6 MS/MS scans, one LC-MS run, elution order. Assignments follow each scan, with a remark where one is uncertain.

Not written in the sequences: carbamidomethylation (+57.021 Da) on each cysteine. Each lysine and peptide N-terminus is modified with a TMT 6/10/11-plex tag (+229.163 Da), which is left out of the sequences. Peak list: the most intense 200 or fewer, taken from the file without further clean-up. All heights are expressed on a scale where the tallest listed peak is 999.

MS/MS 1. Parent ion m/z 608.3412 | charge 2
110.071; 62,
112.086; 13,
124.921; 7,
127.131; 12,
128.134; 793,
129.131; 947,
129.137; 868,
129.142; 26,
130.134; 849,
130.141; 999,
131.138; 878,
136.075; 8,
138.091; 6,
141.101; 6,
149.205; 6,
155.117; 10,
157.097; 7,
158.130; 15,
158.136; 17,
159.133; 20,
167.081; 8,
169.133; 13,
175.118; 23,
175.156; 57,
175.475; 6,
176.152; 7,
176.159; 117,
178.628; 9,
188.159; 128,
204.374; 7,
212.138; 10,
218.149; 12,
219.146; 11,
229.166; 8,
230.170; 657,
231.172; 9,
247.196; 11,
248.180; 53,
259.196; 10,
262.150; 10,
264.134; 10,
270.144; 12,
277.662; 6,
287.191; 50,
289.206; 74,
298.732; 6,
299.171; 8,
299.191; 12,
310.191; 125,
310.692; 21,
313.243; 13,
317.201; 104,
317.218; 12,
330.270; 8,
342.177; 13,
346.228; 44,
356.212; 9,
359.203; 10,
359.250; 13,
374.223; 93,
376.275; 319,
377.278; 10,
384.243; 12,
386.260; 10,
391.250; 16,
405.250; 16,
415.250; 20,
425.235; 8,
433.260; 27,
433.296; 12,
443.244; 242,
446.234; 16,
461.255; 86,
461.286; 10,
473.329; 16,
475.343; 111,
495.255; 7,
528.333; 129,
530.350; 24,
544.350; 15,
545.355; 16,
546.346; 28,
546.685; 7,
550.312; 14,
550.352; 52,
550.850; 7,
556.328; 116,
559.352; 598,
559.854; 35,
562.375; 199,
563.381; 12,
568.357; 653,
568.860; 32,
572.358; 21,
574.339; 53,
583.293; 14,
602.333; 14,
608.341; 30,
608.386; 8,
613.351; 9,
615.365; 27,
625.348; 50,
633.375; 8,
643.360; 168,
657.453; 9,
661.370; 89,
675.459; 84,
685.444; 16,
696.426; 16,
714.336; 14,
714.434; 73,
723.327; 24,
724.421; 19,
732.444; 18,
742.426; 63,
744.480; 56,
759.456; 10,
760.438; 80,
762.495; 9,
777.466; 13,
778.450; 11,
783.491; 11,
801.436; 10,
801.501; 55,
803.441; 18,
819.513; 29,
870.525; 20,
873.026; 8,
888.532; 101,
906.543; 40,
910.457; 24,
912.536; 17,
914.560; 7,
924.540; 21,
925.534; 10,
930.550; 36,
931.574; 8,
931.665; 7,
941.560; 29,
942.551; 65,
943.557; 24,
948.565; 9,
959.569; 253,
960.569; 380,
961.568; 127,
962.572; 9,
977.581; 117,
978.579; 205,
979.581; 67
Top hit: SGS[Phospho]ISVK
Probability: 0.98
Protein: Arginine/serine-rich protein PNISR (PNISR, Q8TF01)
Stretches of unproven order: none
Fragment annotation: 130.141 tag reporter, 129.131 tag reporter, 131.138 tag reporter, 129.137 tag reporter, 130.134 tag reporter, 128.134 tag reporter, 230.170 tag ion, 559.352 p-H3PO4++, 376.275 y1, 443.244 b3-H3PO4, 562.375 y3, 643.360 b5-H3PO4, 556.328 b4-H3PO4, 475.343 y2, 317.201 b1, 374.223 b2, 675.459 y4, 289.206 a1, 742.426 b6-H3PO4, 744.480 y5-H3PO4, 801.501 y6-H3PO4, 346.228 a2, 559.854 p-H3PO4++ M+1, 608.341 p++, 129.142 tag reporter, 723.327 b5-H2O, 359.250 y1-NH3, 127.131 tag reporter, 563.381 y3 M+1, 377.278 y1 M+1, 231.172 tag ion M+1, 356.212 b2-H2O, 657.453 y4-H2O

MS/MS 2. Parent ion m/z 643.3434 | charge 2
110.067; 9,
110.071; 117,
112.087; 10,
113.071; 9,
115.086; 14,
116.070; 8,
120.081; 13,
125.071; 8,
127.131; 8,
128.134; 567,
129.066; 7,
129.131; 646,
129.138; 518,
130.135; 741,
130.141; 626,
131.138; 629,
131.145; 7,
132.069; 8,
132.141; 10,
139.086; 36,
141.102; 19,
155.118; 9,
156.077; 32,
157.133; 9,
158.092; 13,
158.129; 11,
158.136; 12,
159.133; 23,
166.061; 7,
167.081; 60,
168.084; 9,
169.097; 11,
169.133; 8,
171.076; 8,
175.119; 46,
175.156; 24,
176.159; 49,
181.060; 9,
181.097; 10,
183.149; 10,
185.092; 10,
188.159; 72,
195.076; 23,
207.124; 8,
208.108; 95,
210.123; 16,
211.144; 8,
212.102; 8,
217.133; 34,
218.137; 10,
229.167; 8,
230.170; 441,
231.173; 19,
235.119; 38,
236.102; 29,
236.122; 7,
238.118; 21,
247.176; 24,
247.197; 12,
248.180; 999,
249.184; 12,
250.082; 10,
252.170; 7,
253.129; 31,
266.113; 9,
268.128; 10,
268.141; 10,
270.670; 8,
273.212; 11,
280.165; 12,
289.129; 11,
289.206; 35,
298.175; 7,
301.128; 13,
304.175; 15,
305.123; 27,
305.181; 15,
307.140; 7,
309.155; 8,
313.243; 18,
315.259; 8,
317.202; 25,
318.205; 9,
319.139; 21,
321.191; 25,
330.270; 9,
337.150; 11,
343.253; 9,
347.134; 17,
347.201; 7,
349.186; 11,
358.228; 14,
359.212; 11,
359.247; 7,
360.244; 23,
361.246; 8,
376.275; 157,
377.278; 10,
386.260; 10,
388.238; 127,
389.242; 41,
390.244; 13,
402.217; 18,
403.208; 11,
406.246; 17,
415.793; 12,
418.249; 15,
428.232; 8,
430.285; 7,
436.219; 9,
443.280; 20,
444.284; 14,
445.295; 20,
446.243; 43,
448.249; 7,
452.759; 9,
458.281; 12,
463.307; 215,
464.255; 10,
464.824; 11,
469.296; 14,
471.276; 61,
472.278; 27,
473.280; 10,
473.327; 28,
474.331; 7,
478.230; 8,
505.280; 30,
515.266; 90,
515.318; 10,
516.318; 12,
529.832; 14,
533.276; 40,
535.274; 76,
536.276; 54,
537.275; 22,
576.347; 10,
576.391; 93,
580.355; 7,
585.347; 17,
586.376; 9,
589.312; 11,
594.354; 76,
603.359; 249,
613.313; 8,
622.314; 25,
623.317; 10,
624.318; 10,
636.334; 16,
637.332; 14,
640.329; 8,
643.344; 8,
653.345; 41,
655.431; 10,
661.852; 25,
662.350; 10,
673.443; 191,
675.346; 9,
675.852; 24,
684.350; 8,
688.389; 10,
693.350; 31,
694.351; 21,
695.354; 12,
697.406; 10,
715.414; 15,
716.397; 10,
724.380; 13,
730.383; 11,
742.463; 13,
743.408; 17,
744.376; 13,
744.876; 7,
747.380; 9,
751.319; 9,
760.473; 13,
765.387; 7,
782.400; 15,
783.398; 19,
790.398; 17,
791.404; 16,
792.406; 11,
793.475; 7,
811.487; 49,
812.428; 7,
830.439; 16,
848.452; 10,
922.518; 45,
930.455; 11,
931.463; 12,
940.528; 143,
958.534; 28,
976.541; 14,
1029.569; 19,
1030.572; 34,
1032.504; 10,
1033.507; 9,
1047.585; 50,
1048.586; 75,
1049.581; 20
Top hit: ESS[Phospho]LPSK
Probability: 0.60
Competing matches: ESSLPS[Phospho]K (0.30); ES[Phospho]SLPSK (0.05)
Localization is not certain.
Protein: Erlin-1 (ERLIN1, O75477)
Fragment annotation (top candidate): 130.135 tag reporter, 129.131 tag reporter, 131.138 tag reporter, 130.141 tag reporter, 128.134 tag reporter, 129.138 tag reporter, 230.170 tag ion, 463.307 y2, 673.443 y4, 376.275 y1, 515.266 b3-H3PO4, 594.354 p-H3PO4++, 446.243 b2, 445.295 y2-H2O, 231.173 tag ion M+1, 418.249 a2, 742.463 y5-H3PO4, 359.212 b1, 655.431 y4-H2O, 377.278 y1 M+1, 132.141 tag reporter M+1, 643.344 p++, 127.131 tag reporter, 428.232 b2-H2O, 359.247 y1-NH3, 131.145 tag reporter, 812.428 b6-H3PO4

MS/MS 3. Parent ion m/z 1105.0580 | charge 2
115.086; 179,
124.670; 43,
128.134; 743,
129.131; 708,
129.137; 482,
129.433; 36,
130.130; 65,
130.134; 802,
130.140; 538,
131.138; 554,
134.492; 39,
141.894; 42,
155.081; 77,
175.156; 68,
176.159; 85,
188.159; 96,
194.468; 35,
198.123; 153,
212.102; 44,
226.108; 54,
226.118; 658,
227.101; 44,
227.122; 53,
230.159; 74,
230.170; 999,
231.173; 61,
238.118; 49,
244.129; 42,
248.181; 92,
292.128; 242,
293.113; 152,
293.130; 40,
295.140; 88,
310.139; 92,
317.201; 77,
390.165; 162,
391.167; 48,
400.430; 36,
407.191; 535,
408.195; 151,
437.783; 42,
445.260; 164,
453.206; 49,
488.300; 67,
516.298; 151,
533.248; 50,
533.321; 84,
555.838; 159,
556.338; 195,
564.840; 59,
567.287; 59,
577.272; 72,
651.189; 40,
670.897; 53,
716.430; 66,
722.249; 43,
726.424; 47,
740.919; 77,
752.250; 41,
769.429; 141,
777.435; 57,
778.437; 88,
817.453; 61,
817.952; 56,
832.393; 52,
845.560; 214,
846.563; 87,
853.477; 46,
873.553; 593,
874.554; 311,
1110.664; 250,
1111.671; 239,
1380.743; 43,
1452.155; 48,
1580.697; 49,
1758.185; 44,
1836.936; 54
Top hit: SQAKPGT[Phospho]PGGTGGPAPQY
Probability: 0.80
Competing matches: SQAKPGTPGGT[Phospho]GGPAPQY (0.05)
Localization is not certain.
Protein: Ephrin type-B receptor 4 (EPHB4, P54760)
Fragment annotation (top candidate): 230.170 tag ion, 130.134 tag reporter, 128.134 tag reporter, 129.131 tag reporter, 226.118 int. GPA, 873.553 b4, 131.138 tag reporter, 130.140 tag reporter, 407.191 y3, 129.137 tag reporter, 874.554 b4 M+1, 1110.664 b7-H3PO4, 292.128 y2-H2O, 1111.671 b7-H3PO4 M+1, 845.560 a4, 445.260 b2, 390.165 y3-NH3, 293.113 y2-NH3, 408.195 y3 M+1, 516.298 b3, 310.139 y2, 846.563 a4 M+1, 317.201 b1, 488.300 a3, 130.130 tag reporter, 817.453 b14-H3PO4++, 231.173 tag ion M+1, 817.952 b14-H3PO4++ M+1, 227.122 int. GPA M+1, 391.167 y3-NH3 M+1, 212.102 int. PGG, 293.130 y2-H2O M+1

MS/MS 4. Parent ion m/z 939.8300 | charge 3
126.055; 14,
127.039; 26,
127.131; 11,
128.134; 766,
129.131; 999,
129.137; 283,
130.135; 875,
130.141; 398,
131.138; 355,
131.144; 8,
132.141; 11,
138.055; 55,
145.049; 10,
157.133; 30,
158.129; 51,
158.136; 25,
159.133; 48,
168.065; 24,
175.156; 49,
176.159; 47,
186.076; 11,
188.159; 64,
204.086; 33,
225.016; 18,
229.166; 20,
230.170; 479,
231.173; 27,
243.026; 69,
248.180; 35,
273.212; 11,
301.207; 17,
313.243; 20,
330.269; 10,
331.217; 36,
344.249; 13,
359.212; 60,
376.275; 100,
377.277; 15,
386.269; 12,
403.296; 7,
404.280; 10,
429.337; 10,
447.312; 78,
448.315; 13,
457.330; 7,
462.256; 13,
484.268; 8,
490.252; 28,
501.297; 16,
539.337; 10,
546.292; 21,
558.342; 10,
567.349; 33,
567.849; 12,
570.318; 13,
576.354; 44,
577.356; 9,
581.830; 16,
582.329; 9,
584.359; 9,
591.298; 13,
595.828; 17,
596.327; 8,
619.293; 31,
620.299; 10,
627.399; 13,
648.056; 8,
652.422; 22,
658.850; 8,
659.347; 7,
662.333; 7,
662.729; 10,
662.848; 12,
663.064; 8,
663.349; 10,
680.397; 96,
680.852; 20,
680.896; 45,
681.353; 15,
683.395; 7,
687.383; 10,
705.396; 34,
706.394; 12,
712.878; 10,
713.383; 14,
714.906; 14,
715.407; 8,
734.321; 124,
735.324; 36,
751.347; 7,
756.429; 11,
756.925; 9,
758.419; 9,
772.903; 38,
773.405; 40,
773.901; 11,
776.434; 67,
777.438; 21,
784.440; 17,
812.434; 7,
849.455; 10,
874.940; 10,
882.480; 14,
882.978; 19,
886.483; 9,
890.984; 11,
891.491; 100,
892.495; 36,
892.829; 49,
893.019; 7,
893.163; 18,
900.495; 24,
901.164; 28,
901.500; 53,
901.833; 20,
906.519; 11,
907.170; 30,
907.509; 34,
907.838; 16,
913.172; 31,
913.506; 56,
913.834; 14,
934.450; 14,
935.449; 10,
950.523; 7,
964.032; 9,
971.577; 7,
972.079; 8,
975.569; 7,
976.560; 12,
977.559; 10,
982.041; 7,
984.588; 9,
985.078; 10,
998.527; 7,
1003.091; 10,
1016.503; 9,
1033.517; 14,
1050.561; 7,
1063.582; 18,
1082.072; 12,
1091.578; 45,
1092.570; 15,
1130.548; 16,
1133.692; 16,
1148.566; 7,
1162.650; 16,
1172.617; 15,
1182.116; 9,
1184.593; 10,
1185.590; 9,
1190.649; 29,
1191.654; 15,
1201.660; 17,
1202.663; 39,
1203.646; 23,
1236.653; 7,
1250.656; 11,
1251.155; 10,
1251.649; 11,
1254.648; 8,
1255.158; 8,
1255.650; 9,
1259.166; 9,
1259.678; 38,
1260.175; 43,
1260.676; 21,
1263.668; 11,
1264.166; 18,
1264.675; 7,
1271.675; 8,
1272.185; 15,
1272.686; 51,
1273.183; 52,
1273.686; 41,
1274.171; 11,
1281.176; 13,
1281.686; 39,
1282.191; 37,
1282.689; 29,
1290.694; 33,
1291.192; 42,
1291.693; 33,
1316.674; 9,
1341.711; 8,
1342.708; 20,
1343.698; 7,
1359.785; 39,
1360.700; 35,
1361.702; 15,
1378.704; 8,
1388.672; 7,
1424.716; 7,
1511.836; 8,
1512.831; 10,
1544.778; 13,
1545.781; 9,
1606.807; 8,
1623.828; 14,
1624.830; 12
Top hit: EMEDKVTS[Phospho]PEKAEEAK
Probability: 0.98
Protein: cAMP-regulated phosphoprotein 19 (ARPP19, P56211)
Stretches of unproven order: T7-S8, P9-E10
Fragment annotation: 129.131 tag reporter, 130.135 tag reporter, 128.134 tag reporter, 230.170 tag ion, 130.141 tag reporter, 131.138 tag reporter, 129.137 tag reporter, 734.321 b4, 376.275 y1, 680.397 y8++, 447.312 y2, 776.434 y5, 359.212 b1, 680.896 y8++ M+1, 1091.578 b5, 576.354 y3, 1359.785 y8, 735.324 b4 M+1, 331.217 a1, 907.509 p-H3PO4+++ M+1, 705.396 y4, 567.349 y6++, 619.293 b3, 907.170 p-H3PO4+++, 1190.649 b6, 490.252 b2, 231.173 tag ion M+1, 777.438 y5 M+1, 546.292 b5++, 1063.582 a5, 784.440 int. PEKAE, 595.828 b6++, 1162.650 a6, 1133.692 y6, 907.838 p-H3PO4+++ M+2, 1191.654 b6 M+1, 377.277 y1 M+1, 714.906 y9-H3PO4++, 448.315 y2 M+1, 591.298 a3, 462.256 a2, 567.849 y6++ M+1, 706.394 y4 M+1, 127.131 tag reporter, 132.141 tag reporter M+1, 620.299 b3 M+1, 558.342 y3-H2O, 687.383 y4-H2O, 584.359 int. PEK, 577.356 y3 M+1, 758.419 y5-H2O, 715.407 y9-H3PO4++ M+1, 131.144 tag reporter, 596.327 b6++ M+1

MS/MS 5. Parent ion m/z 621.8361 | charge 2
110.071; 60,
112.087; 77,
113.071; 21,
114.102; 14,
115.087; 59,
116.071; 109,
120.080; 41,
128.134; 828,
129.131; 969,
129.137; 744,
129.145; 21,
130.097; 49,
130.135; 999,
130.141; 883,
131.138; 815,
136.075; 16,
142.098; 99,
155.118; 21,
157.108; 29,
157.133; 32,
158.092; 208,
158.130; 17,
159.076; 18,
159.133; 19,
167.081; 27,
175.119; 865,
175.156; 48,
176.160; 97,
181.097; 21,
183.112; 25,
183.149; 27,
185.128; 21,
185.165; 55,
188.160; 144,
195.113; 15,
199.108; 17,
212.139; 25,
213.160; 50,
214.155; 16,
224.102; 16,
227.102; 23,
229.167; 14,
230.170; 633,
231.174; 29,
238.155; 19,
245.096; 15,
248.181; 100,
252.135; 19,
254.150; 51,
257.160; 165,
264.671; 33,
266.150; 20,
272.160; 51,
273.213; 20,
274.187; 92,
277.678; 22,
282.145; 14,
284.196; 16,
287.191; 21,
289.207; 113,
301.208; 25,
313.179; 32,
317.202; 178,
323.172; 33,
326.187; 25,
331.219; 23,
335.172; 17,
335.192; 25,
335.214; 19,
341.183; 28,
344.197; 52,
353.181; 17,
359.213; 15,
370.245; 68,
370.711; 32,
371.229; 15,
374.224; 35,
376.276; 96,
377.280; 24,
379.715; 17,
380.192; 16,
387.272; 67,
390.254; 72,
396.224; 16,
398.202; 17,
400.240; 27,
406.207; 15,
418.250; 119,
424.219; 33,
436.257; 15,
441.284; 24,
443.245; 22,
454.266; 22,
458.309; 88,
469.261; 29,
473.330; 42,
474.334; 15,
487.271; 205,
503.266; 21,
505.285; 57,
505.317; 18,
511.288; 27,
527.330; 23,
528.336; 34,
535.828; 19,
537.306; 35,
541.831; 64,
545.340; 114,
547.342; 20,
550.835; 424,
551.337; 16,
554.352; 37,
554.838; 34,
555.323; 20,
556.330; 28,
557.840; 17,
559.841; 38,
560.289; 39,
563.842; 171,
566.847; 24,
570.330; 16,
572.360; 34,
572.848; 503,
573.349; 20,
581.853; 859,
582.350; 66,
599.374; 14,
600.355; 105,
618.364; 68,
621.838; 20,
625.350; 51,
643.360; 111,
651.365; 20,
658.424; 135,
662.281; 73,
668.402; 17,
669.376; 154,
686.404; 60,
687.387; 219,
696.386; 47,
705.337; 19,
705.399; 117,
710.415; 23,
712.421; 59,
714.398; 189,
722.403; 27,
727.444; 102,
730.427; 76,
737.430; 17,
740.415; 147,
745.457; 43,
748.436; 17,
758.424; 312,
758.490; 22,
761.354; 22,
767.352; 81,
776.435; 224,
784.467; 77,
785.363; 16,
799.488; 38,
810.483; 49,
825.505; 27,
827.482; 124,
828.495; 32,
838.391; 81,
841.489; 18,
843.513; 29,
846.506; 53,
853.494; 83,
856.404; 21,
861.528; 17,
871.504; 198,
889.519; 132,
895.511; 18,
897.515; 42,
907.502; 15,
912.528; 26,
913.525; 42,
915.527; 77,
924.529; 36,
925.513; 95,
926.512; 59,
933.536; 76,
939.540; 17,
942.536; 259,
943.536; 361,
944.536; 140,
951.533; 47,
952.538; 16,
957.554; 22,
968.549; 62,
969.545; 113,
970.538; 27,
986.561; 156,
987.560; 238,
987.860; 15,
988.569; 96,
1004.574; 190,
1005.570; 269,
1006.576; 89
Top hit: STS[Phospho]LSALVR
Probability: 0.90
Protein: DENN domain-containing protein 4C (DENND4C, Q5VZ89)
Stretches of unproven order: none
Fragment annotation: 130.135 tag reporter, 129.131 tag reporter, 130.141 tag reporter, 175.119 y1, 128.134 tag reporter, 131.138 tag reporter, 129.137 tag reporter, 230.170 tag ion, 572.848 p-H3PO4++, 758.424 b6-H3PO4, 687.387 b5-H3PO4, 158.092 y1-NH3, 487.271 b3-H3PO4, 871.504 b7-H3PO4, 317.202 b1, 257.160 y2-NH3, 658.424 y6, 418.250 b2, 545.340 y5, 289.207 a1, 600.355 b4-H3PO4, 727.444 y7-H3PO4, 274.187 y2, 458.309 y4, 767.352 b5-H2O, 838.391 b6-H2O, 112.087 imm R-NH3, 390.254 a2, 370.245 y3-NH3, 387.272 y3, 272.160 int. LSA, 254.150 int. LSA-H2O, 828.495 y8-H3PO4, 157.108 y1-H2O, 231.174 tag ion M+1, 400.240 b2-H2O, 441.284 y4-NH3, 527.330 y5-H2O, 856.404 b6, 129.145 tag reporter, 621.838 p++, 573.349 p-H3PO4++ M+1, 785.363 b5, 284.196 int. ALV, 371.229 int. SALV

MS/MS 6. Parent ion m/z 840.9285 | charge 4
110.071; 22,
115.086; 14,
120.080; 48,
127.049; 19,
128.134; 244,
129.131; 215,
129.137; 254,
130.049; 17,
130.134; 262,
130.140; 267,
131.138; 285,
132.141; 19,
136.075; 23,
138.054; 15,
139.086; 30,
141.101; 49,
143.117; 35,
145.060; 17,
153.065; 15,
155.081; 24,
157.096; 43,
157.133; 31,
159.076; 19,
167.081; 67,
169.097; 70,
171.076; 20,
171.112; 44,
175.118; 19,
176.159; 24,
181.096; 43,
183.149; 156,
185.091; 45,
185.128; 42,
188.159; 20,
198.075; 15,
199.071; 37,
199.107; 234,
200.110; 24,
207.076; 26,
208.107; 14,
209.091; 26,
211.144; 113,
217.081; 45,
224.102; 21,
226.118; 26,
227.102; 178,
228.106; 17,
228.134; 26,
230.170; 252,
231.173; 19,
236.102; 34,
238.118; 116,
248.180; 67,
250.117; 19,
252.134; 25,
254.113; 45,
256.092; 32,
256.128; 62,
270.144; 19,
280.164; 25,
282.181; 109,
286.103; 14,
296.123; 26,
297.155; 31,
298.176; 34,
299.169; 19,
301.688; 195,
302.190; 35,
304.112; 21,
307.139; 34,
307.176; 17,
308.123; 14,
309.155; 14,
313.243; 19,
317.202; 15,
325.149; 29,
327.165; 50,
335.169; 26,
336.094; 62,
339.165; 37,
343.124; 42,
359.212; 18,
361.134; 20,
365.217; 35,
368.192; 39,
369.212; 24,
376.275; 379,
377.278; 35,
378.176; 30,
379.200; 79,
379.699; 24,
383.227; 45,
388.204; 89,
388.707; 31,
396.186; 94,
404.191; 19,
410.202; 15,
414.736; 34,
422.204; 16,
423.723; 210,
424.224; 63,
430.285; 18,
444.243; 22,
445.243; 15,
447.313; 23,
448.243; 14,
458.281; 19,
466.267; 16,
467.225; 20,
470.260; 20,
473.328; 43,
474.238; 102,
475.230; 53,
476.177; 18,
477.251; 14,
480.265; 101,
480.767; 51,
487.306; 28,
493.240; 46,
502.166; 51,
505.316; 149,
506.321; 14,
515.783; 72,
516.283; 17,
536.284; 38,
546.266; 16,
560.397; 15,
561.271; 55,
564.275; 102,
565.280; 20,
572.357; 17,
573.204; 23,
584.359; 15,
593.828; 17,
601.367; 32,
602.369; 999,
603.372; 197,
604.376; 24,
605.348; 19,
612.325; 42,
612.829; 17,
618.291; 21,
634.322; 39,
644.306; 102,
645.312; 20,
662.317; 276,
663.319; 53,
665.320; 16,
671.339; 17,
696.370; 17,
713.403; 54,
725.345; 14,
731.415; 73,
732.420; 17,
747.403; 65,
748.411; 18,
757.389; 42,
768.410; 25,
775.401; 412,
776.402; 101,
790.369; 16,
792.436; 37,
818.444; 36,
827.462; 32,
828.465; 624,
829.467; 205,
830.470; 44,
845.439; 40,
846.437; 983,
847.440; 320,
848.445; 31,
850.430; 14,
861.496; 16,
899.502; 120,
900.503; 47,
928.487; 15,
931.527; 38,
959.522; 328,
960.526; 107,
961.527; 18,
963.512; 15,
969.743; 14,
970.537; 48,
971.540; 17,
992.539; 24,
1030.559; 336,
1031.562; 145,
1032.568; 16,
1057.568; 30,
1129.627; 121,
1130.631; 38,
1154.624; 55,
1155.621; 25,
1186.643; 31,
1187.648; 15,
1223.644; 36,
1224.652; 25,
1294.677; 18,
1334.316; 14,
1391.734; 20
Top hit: EDSTLALAVGSESPLATPAS[Phospho]PSAAPEPEK
Probability: 0.70
Competing matches: EDSTLALAVGSES[Phospho]PLATPASPSAAPEPEK (0.15); EDSTLALAVGSESPLAT[Phospho]PASPSAAPEPEK (0.05)
Localization is not certain.
Protein: Uncharacterized protein KIAA1671 (KIAA1671, Q9BY89)
Fragment annotation (top candidate): 602.369 y3, 846.437 b6, 828.465 y5, 775.401 b5, 376.275 y1, 1030.559 b8, 959.522 b7, 847.440 b6 M+1, 131.138 tag reporter, 662.317 b4, 130.140 tag reporter, 130.134 tag reporter, 129.137 tag reporter, 230.170 tag ion, 128.134 tag reporter, 199.107 int. TP, 129.131 tag reporter, 829.467 y5 M+1, 603.372 y3 M+1, 301.688 y3++, 227.102 int. PE, 183.149 int. PL-CO, 505.316 y2, 1031.562 b8 M+1, 1129.627 b9, 899.502 y6, 238.118 int. PSA-H2O, 211.144 int. PL, 282.181 int. PLA, 960.526 b7 M+1, 644.306 b4-H2O, 474.238 b2, 776.402 b5 M+1, 731.415 y4, 169.097 int. PA, 167.081 int. SP-H2O, 747.403 a5, 336.094 int. PAS[Phospho], 256.128 int. PSA, 1154.624 y9, 561.271 b3, 713.403 y4-H2O, 663.319 b4 M+1, 327.165 int. PSAA, 141.101 int. PA-CO, 970.537 y7, 900.503 y6 M+1, 383.227 int. PLAT, 185.091 int. SP, 217.081 int. SE, 171.112 int. AV, 830.470 y5 M+2, 181.096 int. TP-H2O, 157.096 int. VG, 185.128 int. LA, 757.389 b5-H2O, 612.325 y10-H3PO4++, 634.322 a4, 1130.631 b9 M+1, 931.527 a7, 199.071 int. SE-H2O, 818.444 a6, 1223.644 y10-H3PO4, 302.190 y3++ M+1, 377.278 y1 M+1, 143.117 int. AV-CO, 414.736 y5++, 298.176 int. SPL, 157.133 int. LA-CO, 848.445 b6 M+2, 1186.643 b10, 1057.568 y8, 487.306 y2-H2O, 209.091 int. PE-H2O, 228.134 int. AVG, 1224.652 y10-H3PO4 M+1, 280.164 int. SPL-H2O, 252.134 int. ATP-H2O, 1155.621 y9 M+1, 604.376 y3 M+2, 200.110 int. TP M+1, 369.212 int. SPLA, 304.112 int. DST, 1391.734 y12-H3PO4, 361.134 int. GSES, 645.312 b4-H2O M+1, 231.173 tag ion M+1, 270.144 int. ATP, 132.141 tag reporter M+1, 127.049 int. GS-H2O, 159.076 int. SA, 359.212 b1, 961.527 b7 M+2, 748.411 a5 M+1, 1294.677 y11-H3PO4, 612.829 y10-H3PO4++ M+1, 971.540 y7 M+1, 696.370 y12-H3PO4++, 145.060 int. GS, 228.106 int. PE M+1, 732.420 y4 M+1, 1032.568 b8 M+2, 584.359 y3-H2O, 1187.648 b10 M+1, 506.321 y2 M+1, 286.103 int. DST-H2O

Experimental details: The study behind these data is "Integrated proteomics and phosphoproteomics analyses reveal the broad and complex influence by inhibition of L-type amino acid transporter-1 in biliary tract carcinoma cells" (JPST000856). The sample is from Homo sapiens. The proteins underwent trypsin digestion. The experiment used Q Exactive as its mass spectrometer.